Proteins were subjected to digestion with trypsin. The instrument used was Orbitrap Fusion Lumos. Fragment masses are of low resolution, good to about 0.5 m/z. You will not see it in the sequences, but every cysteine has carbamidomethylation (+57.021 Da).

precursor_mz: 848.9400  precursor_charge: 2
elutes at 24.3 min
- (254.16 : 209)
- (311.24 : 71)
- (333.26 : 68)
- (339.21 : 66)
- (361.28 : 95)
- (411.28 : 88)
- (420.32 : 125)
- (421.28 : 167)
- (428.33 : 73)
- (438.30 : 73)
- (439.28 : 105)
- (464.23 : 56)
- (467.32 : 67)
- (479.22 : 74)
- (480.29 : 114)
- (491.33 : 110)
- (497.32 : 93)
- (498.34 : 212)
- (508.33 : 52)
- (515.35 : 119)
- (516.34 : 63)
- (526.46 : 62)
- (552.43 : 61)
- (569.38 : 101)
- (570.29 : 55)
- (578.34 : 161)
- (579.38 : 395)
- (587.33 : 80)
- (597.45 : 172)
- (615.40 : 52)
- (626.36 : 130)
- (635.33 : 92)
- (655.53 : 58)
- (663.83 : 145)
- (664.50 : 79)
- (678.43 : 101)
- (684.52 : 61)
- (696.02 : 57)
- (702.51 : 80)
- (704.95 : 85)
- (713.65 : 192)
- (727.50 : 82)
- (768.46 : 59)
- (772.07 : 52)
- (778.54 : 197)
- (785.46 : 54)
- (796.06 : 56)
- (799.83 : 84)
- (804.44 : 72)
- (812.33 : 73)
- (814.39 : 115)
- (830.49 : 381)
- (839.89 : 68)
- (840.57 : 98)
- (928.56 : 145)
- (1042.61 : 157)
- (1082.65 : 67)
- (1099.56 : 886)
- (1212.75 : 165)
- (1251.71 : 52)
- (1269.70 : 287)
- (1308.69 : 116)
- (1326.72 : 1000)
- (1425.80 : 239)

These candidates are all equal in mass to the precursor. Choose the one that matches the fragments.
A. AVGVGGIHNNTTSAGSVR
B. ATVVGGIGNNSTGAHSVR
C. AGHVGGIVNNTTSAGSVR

Candidate B: ATVVGGIGNNSTGAHSVR. Matches among the b and y ions: 2 for A, 19 for B and 3 for C.

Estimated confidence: almost certain, 99%
Fragment annotation: b3-H2O 254.16, y3 361.28, b5-NH3 411.28, b5 428.33, b6-H2O 467.32, y4-H2O 480.29, y4 498.34, y5-NH3 552.43, y5 569.38, y6 626.36, y13++ 635.33, b8 655.53, y14++ 663.83, y15++ 713.65, y7 727.50, y17-H2O++ 804.44, y8 814.39, y9 928.56, y10 1042.61, y11-NH3 1082.65, y11 1099.56, y12 1212.75, y13-H2O 1251.71, y13 1269.70, y14-H2O or a15 1308.69, y14 1326.72, y15 1425.80